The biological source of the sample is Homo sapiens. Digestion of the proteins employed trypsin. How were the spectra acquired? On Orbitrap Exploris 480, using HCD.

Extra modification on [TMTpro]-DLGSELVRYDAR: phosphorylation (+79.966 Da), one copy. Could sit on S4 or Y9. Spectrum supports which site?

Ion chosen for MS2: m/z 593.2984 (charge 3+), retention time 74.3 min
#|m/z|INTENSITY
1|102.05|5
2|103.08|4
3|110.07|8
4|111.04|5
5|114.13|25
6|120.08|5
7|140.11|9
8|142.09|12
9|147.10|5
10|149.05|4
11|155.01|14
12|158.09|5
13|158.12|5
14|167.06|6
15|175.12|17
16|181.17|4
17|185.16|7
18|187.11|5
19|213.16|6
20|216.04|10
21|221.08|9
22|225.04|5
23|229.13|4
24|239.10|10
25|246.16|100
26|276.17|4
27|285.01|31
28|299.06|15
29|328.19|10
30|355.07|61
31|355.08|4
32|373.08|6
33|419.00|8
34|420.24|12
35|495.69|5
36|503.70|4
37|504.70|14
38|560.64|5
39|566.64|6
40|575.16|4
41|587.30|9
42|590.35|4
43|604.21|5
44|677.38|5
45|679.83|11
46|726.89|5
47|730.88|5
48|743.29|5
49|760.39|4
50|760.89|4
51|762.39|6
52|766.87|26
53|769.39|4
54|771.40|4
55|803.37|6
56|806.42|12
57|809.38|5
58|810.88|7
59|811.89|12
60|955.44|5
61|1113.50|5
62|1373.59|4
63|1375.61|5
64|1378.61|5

y4 at 604.21, b4 at 677.38 and b5 at 806.42 can be explained by Y9 but not by S4. It is on Y9, making the peptide [TMTpro]-DLGSELVRY[Phospho]DAR.

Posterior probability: 0.99
Identified fragments:
E immonium 102.05
y1-17 158.09
y1 175.12
Y(ph) immonium 216.04
y2-17 229.13
y2 246.16
b1 420.24
parent-98^3+ 560.64
parent-18^3+ 587.30
b3 590.35
y4 604.21
b4 677.38
y11^2+ 679.83
y5-17 743.29
b10^2+ 766.87
b5 806.42
y7-17 955.44